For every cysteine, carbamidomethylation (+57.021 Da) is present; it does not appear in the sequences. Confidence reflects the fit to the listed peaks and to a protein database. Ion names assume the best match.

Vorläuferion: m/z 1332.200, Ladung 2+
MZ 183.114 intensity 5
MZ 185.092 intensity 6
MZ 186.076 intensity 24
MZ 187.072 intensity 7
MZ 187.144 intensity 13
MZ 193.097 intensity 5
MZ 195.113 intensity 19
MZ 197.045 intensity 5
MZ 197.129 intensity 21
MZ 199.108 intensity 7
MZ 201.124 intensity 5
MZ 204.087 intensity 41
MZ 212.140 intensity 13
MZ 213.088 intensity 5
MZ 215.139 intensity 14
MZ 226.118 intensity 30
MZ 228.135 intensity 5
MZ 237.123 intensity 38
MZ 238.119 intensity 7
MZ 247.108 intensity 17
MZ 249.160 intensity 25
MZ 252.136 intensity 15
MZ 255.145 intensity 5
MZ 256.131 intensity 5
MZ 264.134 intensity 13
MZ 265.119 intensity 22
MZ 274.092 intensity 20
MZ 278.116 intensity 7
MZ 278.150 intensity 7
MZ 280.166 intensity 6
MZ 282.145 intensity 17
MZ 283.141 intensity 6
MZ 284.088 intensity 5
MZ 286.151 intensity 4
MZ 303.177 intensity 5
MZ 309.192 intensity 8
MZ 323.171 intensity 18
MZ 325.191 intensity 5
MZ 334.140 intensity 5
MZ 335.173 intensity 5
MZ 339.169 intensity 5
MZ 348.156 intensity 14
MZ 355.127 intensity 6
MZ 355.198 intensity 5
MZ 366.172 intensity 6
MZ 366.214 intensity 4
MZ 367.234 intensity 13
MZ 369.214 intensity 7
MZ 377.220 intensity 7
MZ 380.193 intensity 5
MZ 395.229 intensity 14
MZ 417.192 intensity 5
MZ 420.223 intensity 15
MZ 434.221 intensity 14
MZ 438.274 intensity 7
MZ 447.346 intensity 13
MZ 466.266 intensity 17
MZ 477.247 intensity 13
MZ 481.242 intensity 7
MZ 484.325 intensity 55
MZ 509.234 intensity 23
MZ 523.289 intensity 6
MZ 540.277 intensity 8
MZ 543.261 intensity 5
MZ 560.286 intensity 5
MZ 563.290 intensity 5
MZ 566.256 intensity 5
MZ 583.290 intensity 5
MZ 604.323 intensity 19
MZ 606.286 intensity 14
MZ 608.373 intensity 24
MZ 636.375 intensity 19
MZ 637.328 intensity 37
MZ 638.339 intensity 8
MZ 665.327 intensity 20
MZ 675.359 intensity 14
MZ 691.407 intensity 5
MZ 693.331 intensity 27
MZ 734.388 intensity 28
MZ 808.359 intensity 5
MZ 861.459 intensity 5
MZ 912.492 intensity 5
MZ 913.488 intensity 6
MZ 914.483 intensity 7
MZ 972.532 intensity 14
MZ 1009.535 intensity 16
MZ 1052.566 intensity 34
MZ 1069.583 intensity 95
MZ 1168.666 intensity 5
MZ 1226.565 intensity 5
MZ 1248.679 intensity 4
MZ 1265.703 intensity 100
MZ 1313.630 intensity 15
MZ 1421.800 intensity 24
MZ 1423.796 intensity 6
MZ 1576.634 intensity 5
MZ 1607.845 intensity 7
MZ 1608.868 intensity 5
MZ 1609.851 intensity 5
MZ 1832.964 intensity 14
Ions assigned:
- y2, 303.177
- y3, 434.221
- y5, 604.323
- y6, 675.359
- y9, 972.532
- y10, 1069.583
- y11, 1168.666
- y12, 1265.703
- y14, 1421.800
- y16, 1607.845
- y18, 1832.964
- b2, 265.119
- b3, 366.172
- b6, 637.328
- y2-NH3, 286.151
- y3-NH3, 417.192
- y10-NH3, 1052.566
- y12-NH3, 1248.679
- b2-H2O, 247.108
- b3-H2O, 348.156
- a2, 237.123
- internal TGP-H2O, 238.119
- internal GPP, 252.136
- internal TGP, 256.131
- internal PPS-H2O, 264.134
- internal PPS, 282.145
- internal PQG, 283.141
- internal PPQ, 323.171
- internal LTGP, 369.214
- internal PPQG, 380.193
- internal PPSL, 395.229
- internal PPPQ, 420.223
- internal PPSLA, 466.266
- internal PPPQG, 477.247
- internal PPQGE, 509.234
- internal PPSLAG, 523.289
- internal PPQGEG, 566.256
- internal PPPQGE, 606.286
ID: TYTLTGPPPQGEGVPVPPSLAGIMQR
Probability correct: 99%
PTMs: none
Protein's organism: Homo sapiens
Stretches of unproven order: T1-Y2, L4-G6, P9-Q10, G11-E12, G13-V14, P18-L20, G22-I23, Q25-R26

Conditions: Species sampled: Homo sapiens. Experimental condition: material: urinary exosomes. The proteins had been digested by trypsin. Fragmented using HCD.